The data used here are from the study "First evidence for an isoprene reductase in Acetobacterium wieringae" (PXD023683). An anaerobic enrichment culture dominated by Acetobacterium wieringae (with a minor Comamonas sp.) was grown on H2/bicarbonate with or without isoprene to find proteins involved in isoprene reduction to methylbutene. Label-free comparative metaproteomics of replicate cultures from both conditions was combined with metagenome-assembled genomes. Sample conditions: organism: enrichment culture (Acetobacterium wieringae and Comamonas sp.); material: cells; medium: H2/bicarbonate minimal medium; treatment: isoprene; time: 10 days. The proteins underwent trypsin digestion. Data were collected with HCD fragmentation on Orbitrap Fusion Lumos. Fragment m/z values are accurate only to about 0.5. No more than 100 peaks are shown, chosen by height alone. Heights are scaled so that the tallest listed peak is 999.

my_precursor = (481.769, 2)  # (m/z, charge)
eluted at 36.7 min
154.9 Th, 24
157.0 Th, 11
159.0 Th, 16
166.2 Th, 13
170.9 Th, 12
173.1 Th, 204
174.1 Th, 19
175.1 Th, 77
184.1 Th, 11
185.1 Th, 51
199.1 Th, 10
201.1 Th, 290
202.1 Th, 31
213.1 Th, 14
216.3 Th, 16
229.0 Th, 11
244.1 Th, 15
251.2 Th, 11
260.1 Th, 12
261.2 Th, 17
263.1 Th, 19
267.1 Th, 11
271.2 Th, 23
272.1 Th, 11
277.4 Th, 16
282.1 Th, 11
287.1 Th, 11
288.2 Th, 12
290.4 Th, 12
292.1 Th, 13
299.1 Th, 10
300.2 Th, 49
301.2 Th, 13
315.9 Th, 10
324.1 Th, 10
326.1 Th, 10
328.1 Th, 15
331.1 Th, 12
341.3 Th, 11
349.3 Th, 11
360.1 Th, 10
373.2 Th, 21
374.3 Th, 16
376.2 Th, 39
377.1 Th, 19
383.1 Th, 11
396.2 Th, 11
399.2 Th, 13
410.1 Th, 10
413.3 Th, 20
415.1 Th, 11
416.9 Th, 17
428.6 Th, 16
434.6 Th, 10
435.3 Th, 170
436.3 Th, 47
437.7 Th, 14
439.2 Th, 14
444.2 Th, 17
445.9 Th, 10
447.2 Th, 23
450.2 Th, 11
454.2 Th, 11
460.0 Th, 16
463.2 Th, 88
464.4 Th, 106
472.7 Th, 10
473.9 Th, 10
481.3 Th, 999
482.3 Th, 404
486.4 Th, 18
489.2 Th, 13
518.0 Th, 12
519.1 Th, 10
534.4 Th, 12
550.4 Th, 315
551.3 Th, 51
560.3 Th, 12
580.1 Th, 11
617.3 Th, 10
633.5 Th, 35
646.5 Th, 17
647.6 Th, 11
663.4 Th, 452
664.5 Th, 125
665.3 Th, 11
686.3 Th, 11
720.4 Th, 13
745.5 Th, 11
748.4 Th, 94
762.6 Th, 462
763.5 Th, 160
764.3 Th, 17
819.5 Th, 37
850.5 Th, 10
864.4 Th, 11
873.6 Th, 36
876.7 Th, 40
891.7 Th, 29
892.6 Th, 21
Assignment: AEVLDFIR
Probability: 50%
Could also be: AEVLDFLR - 50%
Leucine and isoleucine cannot be told apart here.
Fragment ions (top candidate): 173.1: a2; 175.1: y1; 201.1: b2; 271.2: y2-NH3; 288.2: y2; 300.2: b3; 413.3: b4; 435.3: y3; 436.3: y3 isotope; 550.4: y4; 551.3: y4 isotope; 663.4: y5; 664.5: y5 isotope; 745.5: y6-NH3; 762.6: y6; 763.5: y6 isotope